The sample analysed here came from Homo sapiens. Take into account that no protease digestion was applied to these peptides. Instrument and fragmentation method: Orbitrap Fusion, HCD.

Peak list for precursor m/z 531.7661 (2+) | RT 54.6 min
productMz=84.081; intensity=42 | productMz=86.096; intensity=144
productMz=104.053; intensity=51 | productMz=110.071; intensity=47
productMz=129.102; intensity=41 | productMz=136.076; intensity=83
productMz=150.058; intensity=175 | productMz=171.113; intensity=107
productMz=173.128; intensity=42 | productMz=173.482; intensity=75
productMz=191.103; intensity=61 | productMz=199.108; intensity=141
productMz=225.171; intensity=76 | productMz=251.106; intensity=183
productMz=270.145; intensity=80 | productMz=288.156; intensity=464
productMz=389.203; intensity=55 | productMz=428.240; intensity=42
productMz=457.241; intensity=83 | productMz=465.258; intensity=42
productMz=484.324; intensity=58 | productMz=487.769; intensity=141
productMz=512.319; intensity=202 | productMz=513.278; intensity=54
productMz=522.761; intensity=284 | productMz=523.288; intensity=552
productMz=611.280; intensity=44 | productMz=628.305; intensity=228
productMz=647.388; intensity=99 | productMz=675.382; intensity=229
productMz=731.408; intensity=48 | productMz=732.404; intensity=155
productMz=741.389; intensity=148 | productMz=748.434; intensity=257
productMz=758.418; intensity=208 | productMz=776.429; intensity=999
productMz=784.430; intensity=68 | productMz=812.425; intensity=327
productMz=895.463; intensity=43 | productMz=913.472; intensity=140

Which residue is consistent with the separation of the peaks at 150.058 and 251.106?
Delta = 101.048; match: threonine (T) (residue mass 101.048).

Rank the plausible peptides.
1. RLQDDLATM (confidence 99%)

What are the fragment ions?
| m/z | ion |
|---|---|
| 150.058 | y1 |
| 251.106 | y2 |
| 513.278 | b4 |
| 628.305 | b5 |
| 741.389 | b6 |
| 812.425 | b7 |
| 913.472 | b8 |
| 457.241 | b8++ |
| 611.280 | b5-NH3 |
| 895.463 | b8-H2O |
| 784.430 | a7 |
| 522.761 | prec-H2O++ |
| 86.096 | imm. L/I |
| 104.053 | imm. M |
Likely interfering peptide: RLLEYTPTA/2 at m/z 532.29, with y2 191.103, y3 288.156, y4 389.203, b4 512.319, b5 675.382, b6 776.429